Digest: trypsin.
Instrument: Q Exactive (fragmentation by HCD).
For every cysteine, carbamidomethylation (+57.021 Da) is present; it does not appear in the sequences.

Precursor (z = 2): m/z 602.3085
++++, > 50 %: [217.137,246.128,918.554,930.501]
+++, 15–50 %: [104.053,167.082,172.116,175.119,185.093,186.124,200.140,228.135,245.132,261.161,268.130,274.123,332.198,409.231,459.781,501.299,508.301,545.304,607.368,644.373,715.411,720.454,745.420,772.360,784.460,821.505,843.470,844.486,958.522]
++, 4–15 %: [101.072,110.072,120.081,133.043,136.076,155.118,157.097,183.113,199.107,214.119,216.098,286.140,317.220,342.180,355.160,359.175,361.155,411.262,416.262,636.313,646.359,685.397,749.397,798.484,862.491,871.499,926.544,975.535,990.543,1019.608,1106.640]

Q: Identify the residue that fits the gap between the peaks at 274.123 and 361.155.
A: Spacing 87.032 -> serine (S), residue mass 87.032.

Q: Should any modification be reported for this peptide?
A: No, there is none to report.

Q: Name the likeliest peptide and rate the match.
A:
1. CLSQAVEGLAR (high)

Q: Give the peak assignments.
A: 246.128 a2, 930.501 y9, 268.130 internal-VEG-H2O, 715.411 y7, 175.119 y1, 274.123 b2, 644.373 y6, 843.470 y8, 545.304 y5, 361.155 b3, 286.140 internal-VEG, 416.262 y4, 101.072 immonium Q, 133.043 a1
Likely interfering peptide: NVQILNM[+15.9949]VTR (2+), giving 214.119 b2, 342.180 b3, 636.313 y5, 749.397 y6, 990.543 y8